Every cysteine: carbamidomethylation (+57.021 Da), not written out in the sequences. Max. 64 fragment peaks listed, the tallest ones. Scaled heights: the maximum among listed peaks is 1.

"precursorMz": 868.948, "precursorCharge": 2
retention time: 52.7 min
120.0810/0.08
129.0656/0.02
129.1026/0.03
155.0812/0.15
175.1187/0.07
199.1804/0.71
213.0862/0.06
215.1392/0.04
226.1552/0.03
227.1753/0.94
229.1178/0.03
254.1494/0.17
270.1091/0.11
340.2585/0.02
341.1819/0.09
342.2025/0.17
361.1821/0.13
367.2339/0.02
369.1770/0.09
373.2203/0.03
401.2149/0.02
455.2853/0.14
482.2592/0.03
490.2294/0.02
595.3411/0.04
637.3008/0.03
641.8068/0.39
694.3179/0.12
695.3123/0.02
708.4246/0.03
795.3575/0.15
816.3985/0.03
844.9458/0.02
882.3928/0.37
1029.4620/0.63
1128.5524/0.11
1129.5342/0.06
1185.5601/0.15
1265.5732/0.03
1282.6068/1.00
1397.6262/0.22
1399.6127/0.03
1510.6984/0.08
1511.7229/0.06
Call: ILIDPGVFSTGFEGER
Estimated confidence: confident
PTMs: none | Formula: C79H121N19O25 | Explained intensity: 91% | Cleavages seen: 12 of 15 | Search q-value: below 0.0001 | Protein: Beta-lactamase-like protein (RAM_46450, A0A9R0P7S2) | Protein's organism: Amycolatopsis mediterranei | Precursor neutral mass: 1735.881 Da | Residues the ladder does not order: G6-V7, G14-E15
Ions assigned: immonium F at 120.0810, int. PG at 155.0812, y1 at 175.1187, a2 at 199.1804, int. DP at 213.0862, b2 at 227.1753, int. ID at 229.1178, int. PGV at 254.1494, int. DPG at 270.1091, b3 at 340.2585, int. LID at 342.2025, y3 at 361.1821, int. DPGV at 369.1770, int. PGVF at 401.2149, b4 at 455.2853, y4 at 490.2294, y5 at 637.3008, y12++ at 641.8068, y6 at 694.3179, b7 at 708.4246, y7 at 795.3575, y8 at 882.3928, y9 at 1029.4620, y11 at 1185.5601, y12-NH3 at 1265.5732, y12 at 1282.6068, y13 at 1397.6262, y14 at 1510.6984

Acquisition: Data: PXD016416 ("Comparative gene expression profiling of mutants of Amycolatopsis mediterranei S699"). The sample derives from Amycolatopsis mediterranei S699. Conditions of this sample: material: cells. The protease here was trypsin. Acquisition was done on Q Exactive.